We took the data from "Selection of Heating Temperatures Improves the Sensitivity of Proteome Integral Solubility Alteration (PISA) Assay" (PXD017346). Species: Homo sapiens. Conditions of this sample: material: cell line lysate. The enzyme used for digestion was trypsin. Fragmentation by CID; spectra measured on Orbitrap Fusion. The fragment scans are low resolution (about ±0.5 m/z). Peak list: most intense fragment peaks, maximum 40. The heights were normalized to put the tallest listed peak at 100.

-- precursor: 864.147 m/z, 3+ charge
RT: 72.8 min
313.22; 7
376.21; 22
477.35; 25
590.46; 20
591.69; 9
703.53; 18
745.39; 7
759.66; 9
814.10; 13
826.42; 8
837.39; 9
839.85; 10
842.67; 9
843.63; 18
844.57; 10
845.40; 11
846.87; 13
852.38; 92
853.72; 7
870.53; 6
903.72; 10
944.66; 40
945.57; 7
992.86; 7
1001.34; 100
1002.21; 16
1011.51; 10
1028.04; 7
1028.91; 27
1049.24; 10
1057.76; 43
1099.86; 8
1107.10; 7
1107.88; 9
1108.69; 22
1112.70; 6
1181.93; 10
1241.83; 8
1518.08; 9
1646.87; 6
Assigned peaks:
ion	m/z
y1	376.21
y2	477.35
y3	590.46
y4	703.53
b11^2	759.66
b14^2	944.66
b15^2	1001.34
b7	1011.51
b16^2	1057.76
b17^2	1107.88
b8	1112.70
Proposed sequence: (tmt)-TELGSFFTEYLQNQLLTK(tmt)
Estimated probability: 99%
Lower-ranked matches: nothing close
Modified residues: a TMT 6/10/11-plex tag on the N-terminus and a TMT 6/10/11-plex tag on K18
Monoisotopic mass: 2589.4096 Da
Share of listed intensity explained: 44%
Bond coverage: 7 of 17
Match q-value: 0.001
Protein: Proline-rich protein 5 (PRR5, P85299)
Position in protein: 77-94
Precursor neutral mass: 2589.419 Da
Stretches of unproven order: T1-F7, E9-L11, Q12-Q14